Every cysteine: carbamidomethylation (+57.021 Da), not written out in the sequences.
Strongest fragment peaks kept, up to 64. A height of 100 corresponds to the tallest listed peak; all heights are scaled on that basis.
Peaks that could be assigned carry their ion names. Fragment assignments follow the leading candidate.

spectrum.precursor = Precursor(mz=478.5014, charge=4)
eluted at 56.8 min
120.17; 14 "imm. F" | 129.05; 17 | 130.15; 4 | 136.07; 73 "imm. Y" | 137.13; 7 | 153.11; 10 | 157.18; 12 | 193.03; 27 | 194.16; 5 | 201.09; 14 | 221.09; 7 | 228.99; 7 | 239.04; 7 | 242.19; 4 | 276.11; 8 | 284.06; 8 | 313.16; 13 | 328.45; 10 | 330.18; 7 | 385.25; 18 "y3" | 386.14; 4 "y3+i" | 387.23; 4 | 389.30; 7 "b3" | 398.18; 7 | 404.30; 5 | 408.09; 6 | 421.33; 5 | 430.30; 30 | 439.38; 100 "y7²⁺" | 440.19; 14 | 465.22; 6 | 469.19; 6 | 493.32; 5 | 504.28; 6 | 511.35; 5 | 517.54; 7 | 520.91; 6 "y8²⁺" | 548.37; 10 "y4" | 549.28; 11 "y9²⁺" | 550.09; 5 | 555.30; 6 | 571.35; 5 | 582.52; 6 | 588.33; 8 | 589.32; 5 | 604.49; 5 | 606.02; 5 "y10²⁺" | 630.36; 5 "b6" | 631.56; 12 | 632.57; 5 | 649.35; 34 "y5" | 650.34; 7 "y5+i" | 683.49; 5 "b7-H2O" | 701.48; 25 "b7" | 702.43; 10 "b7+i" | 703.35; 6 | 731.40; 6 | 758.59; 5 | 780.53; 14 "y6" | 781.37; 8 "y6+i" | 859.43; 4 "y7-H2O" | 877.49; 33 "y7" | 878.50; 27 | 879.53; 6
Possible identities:
- FKIPSGAIGYPMTYTHK: near certain
Modifications: none
Elemental formula: C90H135N21O23S
Calculated mass: 1909.9760 Da
Mass error: +0.2 ppm
Share of listed intensity explained: 51%
Cleavages seen: 10 of 16
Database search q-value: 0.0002
Residues the ladder does not order: F1-I3, P4-G6, T15-K17

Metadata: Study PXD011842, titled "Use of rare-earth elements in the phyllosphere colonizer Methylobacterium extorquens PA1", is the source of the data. The biological source of the sample is Methylorubrum extorquens PA1. The proteins had been digested by trypsin. Fragmentation: HCD; instrument: Orbitrap Fusion. Low-resolution MS/MS; allow 0.5 m/z on fragment masses.